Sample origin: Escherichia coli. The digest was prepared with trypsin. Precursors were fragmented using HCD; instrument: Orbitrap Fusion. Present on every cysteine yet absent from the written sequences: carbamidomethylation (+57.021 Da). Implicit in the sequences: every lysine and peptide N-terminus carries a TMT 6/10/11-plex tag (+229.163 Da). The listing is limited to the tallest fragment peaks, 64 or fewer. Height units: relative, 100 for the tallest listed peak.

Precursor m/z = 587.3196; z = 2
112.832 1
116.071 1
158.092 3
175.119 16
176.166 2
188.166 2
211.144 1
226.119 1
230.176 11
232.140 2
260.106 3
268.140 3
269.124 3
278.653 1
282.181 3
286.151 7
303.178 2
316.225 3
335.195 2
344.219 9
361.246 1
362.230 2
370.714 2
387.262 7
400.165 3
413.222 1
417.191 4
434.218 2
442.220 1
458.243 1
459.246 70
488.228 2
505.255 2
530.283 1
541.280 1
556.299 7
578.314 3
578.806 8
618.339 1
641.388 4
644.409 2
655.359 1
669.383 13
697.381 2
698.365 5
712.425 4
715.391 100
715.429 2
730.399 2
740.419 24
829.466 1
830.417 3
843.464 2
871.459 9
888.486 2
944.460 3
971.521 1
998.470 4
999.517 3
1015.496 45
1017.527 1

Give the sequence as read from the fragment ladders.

The precursor, m/z 587.3196 with charge state 2+, has neutral mass 1172.625 Da.

y ions: C-terminus first, starting mass water plus a proton (19.018):
y1 175.119: +156.101 = R
y2 303.178: +128.059 = Q
y3 434.218: +131.040 = M
y4 505.255: +71.037 = A
y5 618.339: +113.084 = L/I
y6 715.391: +97.052 = P
y7 830.417: +115.026 = D
Last y -> MH+ (whole peptide): 343.21 = N with the terminal +229.16

b ladder as read from the N-terminus, with a proton (1.007) as the base:
b1 344.219: +343.212 = N with the terminal +229.16
b2 459.246: +115.027 = D
b3 556.299: +97.053 = P
b4 669.383: +113.084 = L/I
b5 740.419: +71.036 = A
b6 871.459: +131.040 = M
b7 999.517: +128.058 = Q
From the last b ion to the whole peptide (MH+, less water): 156.10 = R

Spectrum assigned to NDPLAMQR (calc. 1172.617 Da). The mass differences alone cannot distinguish L from I.

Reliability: 99%
Labelled peaks: y1 175.119, y2 303.178, y3 434.218, y4 505.255, y5 618.339, y6 715.391, y7 830.417, b1 344.219, b2 459.246, b3 556.299, b4 669.383, b5 740.419, b6 871.459, b7 999.517, y1-17 158.092, y2-17 286.151, y3-17 417.191, y4-17 488.228, y6-17 698.365, b2-17 442.220, a1 316.225, a4 641.388, a5 712.425, a6 843.464, a7 971.521, precursor-18(2+) 578.314, precursor-17(2+) 578.806, int PL 211.144, int MQ 260.106, int PLA 282.181, int PLAM 413.222, int PLAMQ 541.280